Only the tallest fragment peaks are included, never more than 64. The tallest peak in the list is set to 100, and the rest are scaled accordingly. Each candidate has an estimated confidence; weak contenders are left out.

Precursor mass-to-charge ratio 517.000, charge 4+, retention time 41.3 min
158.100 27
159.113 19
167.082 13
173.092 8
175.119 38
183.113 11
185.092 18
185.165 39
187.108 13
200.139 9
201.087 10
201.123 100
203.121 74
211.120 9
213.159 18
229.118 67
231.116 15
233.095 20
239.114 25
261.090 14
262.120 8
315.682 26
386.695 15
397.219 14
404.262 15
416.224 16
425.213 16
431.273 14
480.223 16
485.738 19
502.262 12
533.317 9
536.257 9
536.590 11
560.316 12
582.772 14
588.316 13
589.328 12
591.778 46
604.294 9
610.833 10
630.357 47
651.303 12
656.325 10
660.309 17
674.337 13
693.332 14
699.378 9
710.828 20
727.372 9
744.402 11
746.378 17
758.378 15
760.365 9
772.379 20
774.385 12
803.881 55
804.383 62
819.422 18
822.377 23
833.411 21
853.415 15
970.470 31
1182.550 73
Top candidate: VEMVSVTHPDHSDAEQKR 99%
PTMs: none
Chemical formula: C85H137N27O31S
Bond coverage: 14 of 17
Protein's organism: Ruegeria pomeroyi
Measured neutral mass: 2063.971 Da
Order taken from the database: V1-E2, P9-D10, Q16-K17
Labelled peaks: {"159.113": "int. VS-28", "173.092": "int. AE-28", "175.119": "y(1)", "187.108": "int. VS", "201.087": "int. AE", "201.123": "a(2)", "203.121": "int. MV-28", "211.120": "y(5)^3", "229.118": "b(2)", "231.116": "int. MV", "233.095": "int. EM-28", "239.114": "int. TH", "261.090": "int. EM", "425.213": "int. SVTH", "431.273": "y(3)", "485.738": "y(8)^2", "536.257": "y(14)^3", "536.590": "y(14)^3 isotope", "560.316": "y(4)", "582.772": "y(10)-18^2", "591.778": "y(10)^2", "651.303": "b(12)-18^2", "660.309": "b(12)^2", "710.828": "y(12)^2", "746.378": "b(7)", "760.365": "y(13)^2", "803.881": "y(14)^2", "804.383": "y(14)^2 isotope", "833.411": "y(7)", "853.415": "y(15)^2", "970.470": "y(8)", "1182.550": "y(10)"}

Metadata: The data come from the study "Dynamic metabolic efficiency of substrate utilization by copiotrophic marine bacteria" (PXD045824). Species listed for the study: Alteromonas macleodii and Ruegeria pomeroyi DSS-3. The sample: strain: DSS-3; material: cells; medium: glucose + acetate. Digestion enzyme: trypsin. Instrument | Orbitrap Fusion.